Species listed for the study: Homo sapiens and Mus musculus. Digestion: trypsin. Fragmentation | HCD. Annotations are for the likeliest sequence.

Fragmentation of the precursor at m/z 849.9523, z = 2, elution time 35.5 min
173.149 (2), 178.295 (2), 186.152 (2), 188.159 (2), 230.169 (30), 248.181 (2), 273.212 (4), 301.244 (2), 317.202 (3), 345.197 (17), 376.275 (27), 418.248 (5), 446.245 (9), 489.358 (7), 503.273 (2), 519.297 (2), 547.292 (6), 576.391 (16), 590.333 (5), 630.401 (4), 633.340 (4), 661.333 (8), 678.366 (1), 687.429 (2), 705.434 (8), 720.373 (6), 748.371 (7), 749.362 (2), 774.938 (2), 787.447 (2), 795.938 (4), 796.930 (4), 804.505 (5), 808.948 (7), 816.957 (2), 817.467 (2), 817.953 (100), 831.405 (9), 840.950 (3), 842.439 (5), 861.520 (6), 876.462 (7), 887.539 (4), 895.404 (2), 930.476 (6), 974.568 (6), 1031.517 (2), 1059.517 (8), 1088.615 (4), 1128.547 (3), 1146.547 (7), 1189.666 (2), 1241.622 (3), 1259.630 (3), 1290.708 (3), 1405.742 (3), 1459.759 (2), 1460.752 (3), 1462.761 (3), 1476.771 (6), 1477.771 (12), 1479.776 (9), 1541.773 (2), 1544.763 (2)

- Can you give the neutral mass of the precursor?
  1697.890 Da, which is the difference m/z − 1.00728 multiplied by 2.

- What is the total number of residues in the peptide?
  The peptide has 11 residues.

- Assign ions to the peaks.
  230.169 cleaved tag
317.202 a1
345.197 b1
376.275 y1
418.248 a2
446.245 b2
489.358 y2
519.297 a3
547.292 b3
576.391 y3
633.340 a4
661.333 b4
687.429 y4-H2O
705.434 y4
720.373 a5
748.371 b5
804.505 y5
817.953 parent-CH4SO^2
831.405 b6-CH4SO
840.950 parent-H2O^2
887.539 y6-CH4SO
895.404 b6
930.476 b7-CH4SO
974.568 y7-CH4SO
1059.517 b8-CH4SO
1088.615 y8-CH4SO
1146.547 b9-CH4SO
1189.666 y9-CH4SO
1259.630 b10-CH4SO
1290.708 y10-CH4SO

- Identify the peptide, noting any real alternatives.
  (+229.16)-DTTNSM(+15.99)VESIK(+229.16) (almost certain, 99%)